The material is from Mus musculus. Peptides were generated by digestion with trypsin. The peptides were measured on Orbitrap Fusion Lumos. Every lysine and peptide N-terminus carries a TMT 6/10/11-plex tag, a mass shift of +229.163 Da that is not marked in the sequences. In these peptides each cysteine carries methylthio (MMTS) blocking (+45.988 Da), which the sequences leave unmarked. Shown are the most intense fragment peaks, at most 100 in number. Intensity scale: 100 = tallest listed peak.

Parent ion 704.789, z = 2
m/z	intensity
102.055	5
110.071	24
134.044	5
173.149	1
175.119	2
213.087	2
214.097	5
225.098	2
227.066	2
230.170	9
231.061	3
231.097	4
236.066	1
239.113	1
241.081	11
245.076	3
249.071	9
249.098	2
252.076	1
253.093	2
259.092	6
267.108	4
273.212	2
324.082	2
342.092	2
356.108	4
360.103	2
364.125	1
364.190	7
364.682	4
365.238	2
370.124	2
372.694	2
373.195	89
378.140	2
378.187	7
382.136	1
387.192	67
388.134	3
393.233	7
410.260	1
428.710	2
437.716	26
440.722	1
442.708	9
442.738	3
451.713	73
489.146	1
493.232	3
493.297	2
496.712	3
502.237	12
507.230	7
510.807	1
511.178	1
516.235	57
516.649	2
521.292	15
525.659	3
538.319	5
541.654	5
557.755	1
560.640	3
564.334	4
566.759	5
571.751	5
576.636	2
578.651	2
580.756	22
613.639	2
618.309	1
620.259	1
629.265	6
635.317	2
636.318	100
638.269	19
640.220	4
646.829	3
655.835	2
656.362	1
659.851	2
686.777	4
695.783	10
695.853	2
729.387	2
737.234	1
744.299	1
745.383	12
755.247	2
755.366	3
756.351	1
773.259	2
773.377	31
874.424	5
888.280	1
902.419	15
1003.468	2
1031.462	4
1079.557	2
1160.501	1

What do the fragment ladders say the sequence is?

The precursor m/z of 704.789 at charge 2+ translates to a neutral mass of 1407.563 Da.

y fragments, read from the C-terminus, starting with one water and one proton (19.018):
y1 134.044: +115.026 = D
y2 249.071: +115.027 = D
y 773.259: +524.188 = a gap, left open
y 888.280: +115.021 = D
Whole peptide (MH+) minus the last y ion: 520.29 = a gap that may be Q + Y, after taking off the terminal +229.16 (this step gives no order)

With a proton (1.007) as the starting point, the b ladder from the N-terminus reads:
b1 393.233: +392.226 = Y with the terminal +229.16
b2 521.292: +128.059 = Q
b3 636.318: +115.026 = D
b4 773.377: +137.059 = H
b5 902.419: +129.042 = E
b6 1031.462: +129.043 = E
b7 1160.501: +129.039 = E
From the last b ion to the whole peptide (MH+ - H2O): 230.06 = a mass that would fit D + D

The peptide matched here is YQDHEEEDD; its mass is calculated as 1407.563 Da.

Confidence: 0.99
Peak identities: 102.055: immonium E, 110.071: immonium H, 134.044: y1, 225.098: int. DH-28, 227.066: int. ED-18, 230.170: cleaved tag, 231.061: y2-18, 231.097: int. EE-28, 239.113: int. HE-28, 241.081: int. EE-18, 245.076: int. ED, 249.071: y2, 249.098: int. HE-18, 253.093: int. DH, 259.092: int. EE, 267.108: int. HE, 360.103: y3-18, 364.125: int. DHE-18, 365.238: a1, 370.124: int. EEE-18, 378.187: b4-18^2, 382.136: int. DHE, 387.192: b4^2, 388.134: int. EEE, 393.233: b1, 442.708: b5-18^2, 451.713: b5^2, 489.146: y4-18, 493.297: a2, 507.230: b6-18^2, 511.178: int. DHEE, 516.235: b6^2, 521.292: b2, 571.751: b7-18^2, 580.756: b7^2, 618.309: b3-18, 629.265: b8-18^2, 636.318: b3, 638.269: b8^2, 695.783: p-18^2, 745.383: a4, 755.247: y6-18, 755.366: b4-18, 756.351: b4-17, 773.259: y6, 773.377: b4, 874.424: a5, 888.280: y7, 902.419: b5, 1003.468: a6, 1031.462: b6, 1160.501: b7